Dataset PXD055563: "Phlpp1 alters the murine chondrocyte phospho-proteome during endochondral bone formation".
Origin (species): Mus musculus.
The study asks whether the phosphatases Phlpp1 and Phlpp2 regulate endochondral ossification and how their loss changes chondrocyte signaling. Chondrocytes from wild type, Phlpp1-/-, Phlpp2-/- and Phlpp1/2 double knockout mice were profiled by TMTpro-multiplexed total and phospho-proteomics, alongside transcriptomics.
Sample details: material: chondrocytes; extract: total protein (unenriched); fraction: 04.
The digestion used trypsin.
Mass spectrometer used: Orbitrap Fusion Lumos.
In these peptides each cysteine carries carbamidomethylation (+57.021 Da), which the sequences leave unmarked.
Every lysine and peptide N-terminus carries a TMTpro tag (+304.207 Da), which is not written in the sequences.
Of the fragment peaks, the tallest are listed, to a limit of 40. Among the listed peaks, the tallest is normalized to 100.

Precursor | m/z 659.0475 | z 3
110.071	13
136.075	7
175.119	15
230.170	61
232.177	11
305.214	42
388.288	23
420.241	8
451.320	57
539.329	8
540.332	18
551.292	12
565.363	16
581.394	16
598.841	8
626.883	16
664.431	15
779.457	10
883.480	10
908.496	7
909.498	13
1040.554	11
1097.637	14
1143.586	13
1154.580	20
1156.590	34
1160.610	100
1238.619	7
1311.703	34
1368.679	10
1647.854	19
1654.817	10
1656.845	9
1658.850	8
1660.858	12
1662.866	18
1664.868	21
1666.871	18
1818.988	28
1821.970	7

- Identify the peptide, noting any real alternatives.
  KTNEDDVNK (confidence 99%)

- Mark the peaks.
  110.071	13 [none]
136.075	7 [none]
175.119	15 [none]
230.170	61 [none]
232.177	11 [none]
305.214	42 [whole tag]
388.288	23 [none]
420.241	8 [none]
451.320	57 [y1]
539.329	8 [none]
540.332	18 [none]
551.292	12 [none]
565.363	16 [y2]
581.394	16 [none]
598.841	8 [b5(2+)]
626.883	16 [none]
664.431	15 [y3]
779.457	10 [y4]
883.480	10 [none]
908.496	7 [none]
909.498	13 [none]
1040.554	11 [none]
1097.637	14 [none]
1143.586	13 [none]
1154.580	20 [none]
1156.590	34 [none]
1160.610	100 [none]
1238.619	7 [y8]
1311.703	34 [b6]
1368.679	10 [none]
1647.854	19 [none]
1654.817	10 [none]
1656.845	9 [none]
1658.850	8 [none]
1660.858	12 [none]
1662.866	18 [none]
1664.868	21 [none]
1666.871	18 [none]
1818.988	28 [none]
1821.970	7 [none]

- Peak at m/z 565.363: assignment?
  mz=565.363; ion=y2; description=the last 2 residues (NK), charge 1+

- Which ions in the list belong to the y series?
  y1, y2, y3, y4 and y8.